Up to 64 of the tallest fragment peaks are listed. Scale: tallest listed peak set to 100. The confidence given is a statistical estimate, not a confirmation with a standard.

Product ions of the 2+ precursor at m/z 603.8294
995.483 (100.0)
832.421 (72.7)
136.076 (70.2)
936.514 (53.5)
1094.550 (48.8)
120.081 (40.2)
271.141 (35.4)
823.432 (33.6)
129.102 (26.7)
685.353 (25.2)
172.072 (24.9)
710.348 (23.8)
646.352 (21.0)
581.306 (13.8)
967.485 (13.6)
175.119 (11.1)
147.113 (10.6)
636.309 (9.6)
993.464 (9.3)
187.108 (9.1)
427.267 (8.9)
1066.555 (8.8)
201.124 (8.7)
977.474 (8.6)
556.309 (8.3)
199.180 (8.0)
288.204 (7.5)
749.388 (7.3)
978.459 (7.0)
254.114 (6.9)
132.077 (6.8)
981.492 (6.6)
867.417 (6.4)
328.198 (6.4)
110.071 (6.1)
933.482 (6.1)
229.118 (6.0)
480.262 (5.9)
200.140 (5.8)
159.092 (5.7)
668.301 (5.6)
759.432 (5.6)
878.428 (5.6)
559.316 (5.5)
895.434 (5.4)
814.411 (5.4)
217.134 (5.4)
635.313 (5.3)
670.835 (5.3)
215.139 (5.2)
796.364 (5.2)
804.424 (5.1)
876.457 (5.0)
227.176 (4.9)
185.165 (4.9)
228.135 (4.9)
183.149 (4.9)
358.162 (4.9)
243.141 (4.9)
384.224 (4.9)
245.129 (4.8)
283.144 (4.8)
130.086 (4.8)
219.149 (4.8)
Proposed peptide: NGVLLESFATR
Reliability: firm
Competing matches: -
PTMs: none; Measured neutral mass: 1205.644 Da; Order taken from the database: N1-G2, S7-T10
Fragment assignments: y1 at 175.119 | y5 at 581.306 | y6 at 710.348 | y7 at 823.432 | y8 at 936.514 | b2 at 172.072 | b3 at 271.141 | b4 at 384.224 | b3-NH3 at 254.114 | immonium F at 120.081

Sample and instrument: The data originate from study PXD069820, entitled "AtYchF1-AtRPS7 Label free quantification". The sample analysed here came from Arabidopsis thaliana. Sample details: material: whole seedlings; time: 11 days old. The sample was digested using trypsin. These are HCD spectra acquired on Orbitrap Fusion Lumos.